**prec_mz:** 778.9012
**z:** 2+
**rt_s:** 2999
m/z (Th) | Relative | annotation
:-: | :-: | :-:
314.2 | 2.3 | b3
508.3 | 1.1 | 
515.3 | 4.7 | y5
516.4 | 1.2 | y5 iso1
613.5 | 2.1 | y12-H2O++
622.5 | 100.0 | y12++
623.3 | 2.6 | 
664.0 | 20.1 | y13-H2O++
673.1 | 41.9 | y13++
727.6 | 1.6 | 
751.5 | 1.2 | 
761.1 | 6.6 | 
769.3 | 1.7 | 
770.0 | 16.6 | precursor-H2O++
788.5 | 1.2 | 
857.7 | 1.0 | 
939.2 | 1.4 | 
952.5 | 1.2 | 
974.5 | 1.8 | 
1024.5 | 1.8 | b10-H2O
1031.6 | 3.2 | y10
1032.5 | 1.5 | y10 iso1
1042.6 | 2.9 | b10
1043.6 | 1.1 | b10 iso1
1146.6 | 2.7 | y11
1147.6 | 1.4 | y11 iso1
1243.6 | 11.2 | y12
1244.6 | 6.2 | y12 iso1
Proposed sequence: VLTPN[Deamidated]GGESWPIGTK, 98%
Modified residues: deamidation on N5; Elemental formula: C70H109N17O23; Calculated mass: 1555.7882 Da; Precursor mass error: -0.2 ppm; Intensity explained: 91%; Cleavages seen: 5 of 14; Residues the ladder does not order: V1-L2, G6-W10, P11-K15

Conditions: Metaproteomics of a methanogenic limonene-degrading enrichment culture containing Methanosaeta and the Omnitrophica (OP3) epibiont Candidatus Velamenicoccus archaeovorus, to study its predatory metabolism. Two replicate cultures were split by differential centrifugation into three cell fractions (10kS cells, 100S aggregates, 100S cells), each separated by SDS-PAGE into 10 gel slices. Conditions of this sample: run type: fraction series; organism: Methanosaeta and Candidatus Velamenicoccus archaeovorus (enrichment culture); material: cells; medium: methanogenic medium with limonene as carbon source; extract: 10 000 S pellet (10kS cells); fraction: gel slice 02. The digest was prepared with trypsin. For these measurements the instrument was LTQ Orbitrap Velos and fragmentation was done by CID. Fragment masses are of low resolution, good to about 0.5 m/z.